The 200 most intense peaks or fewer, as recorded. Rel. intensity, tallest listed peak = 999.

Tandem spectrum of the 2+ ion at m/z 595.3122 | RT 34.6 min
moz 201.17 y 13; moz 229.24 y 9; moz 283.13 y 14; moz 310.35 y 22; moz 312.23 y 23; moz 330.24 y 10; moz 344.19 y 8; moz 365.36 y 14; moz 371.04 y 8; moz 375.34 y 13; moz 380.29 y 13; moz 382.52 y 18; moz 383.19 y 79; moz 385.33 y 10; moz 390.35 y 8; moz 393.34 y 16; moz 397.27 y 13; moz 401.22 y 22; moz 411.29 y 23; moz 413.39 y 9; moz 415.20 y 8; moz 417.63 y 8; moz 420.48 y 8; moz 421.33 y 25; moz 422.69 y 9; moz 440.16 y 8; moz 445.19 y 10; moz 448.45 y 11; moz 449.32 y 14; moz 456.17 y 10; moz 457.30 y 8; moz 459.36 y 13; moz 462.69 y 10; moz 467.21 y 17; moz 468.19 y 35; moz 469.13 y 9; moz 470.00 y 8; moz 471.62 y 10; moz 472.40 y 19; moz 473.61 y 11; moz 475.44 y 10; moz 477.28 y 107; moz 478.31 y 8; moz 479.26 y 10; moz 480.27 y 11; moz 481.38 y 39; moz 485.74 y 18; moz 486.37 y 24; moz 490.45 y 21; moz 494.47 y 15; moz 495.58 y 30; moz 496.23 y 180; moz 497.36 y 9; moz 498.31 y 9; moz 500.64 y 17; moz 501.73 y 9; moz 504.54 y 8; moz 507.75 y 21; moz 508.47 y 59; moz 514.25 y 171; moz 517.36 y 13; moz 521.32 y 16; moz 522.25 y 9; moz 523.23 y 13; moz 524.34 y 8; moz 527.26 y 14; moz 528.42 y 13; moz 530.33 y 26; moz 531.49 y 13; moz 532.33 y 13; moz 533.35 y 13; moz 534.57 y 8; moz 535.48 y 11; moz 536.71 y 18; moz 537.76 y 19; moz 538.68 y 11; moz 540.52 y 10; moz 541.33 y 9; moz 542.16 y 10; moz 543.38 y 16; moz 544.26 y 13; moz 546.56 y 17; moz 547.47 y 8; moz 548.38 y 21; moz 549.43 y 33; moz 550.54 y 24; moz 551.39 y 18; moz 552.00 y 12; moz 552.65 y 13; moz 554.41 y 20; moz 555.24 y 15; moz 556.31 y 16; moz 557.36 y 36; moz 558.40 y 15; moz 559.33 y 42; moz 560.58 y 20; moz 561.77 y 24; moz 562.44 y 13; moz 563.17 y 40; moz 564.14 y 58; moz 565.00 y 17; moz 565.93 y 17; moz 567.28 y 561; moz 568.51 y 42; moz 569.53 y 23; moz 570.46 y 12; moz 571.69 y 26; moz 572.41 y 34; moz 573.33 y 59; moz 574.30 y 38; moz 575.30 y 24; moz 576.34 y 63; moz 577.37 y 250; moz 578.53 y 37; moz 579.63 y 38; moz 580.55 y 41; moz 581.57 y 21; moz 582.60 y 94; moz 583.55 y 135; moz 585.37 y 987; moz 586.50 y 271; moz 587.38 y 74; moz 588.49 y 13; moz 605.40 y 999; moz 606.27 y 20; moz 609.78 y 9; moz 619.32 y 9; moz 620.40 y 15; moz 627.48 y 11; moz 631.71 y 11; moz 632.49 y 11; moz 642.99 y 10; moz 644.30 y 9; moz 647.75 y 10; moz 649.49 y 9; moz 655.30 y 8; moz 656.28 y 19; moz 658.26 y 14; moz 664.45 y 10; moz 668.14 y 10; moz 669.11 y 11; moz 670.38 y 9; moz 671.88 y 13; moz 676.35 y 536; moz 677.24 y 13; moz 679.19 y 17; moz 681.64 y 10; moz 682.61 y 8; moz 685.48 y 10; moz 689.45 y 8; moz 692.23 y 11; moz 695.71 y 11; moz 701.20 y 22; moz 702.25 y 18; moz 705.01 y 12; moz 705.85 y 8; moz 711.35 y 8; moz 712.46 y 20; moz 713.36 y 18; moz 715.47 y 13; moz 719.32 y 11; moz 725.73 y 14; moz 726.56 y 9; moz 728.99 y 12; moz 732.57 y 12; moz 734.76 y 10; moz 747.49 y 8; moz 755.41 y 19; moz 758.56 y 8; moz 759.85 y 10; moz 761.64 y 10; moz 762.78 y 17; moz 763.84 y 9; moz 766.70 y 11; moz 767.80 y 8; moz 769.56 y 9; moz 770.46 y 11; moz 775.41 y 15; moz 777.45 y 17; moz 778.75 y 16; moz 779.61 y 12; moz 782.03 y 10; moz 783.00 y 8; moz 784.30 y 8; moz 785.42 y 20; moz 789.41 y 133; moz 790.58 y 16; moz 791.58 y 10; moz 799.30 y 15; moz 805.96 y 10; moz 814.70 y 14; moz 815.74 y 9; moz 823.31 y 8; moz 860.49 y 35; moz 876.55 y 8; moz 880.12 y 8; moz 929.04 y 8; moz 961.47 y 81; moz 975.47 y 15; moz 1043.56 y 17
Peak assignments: 411.29 (y3) | 605.40 (y5) | 676.35 (y6) | 789.41 (y7) | 860.49 (y8) | 961.47 (y9) | 481.38 (y9++) | 401.22 (b4) | 514.25 (b5) | 585.37 (b6) | 312.23 (b3-H2O) | 383.19 (b4-H2O) | 496.23 (b5-H2O) | 567.28 (b6-H2O) | 557.36 (a6) | 497.36 (b5-H2O isotope) | 606.27 (y5 isotope) | 677.24 (y6 isotope) | 790.58 (y7 isotope)
Top hit: EVTALAPPTM[Dioxidation]K
ID confidence: 90%
Alternative assignments: nothing close
Modifications: dioxidation on M10
Elemental formula: C51H88N12O18S
Theoretical neutral mass: 1188.6060 Da
Mass error: +3.2 ppm
Matched intensity: 52%
Cleavages seen: 6 of 10
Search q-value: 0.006
Measured neutral mass: 1188.610 Da
Order taken from the database: E1-V2, T9-K11

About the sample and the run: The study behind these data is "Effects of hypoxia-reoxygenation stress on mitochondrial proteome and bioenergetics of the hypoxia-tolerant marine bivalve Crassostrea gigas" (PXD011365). Source organism: Magallana gigas. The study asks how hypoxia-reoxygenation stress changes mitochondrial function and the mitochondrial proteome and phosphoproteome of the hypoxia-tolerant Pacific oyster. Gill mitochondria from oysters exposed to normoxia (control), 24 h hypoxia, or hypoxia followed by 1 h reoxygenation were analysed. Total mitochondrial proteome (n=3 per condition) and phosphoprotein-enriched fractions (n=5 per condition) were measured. Sample conditions: material: gill mitochondria. Proteins were subjected to digestion with trypsin. The technique used to fragment the peptides was CID. Fragment tolerance: 0.5 m/z.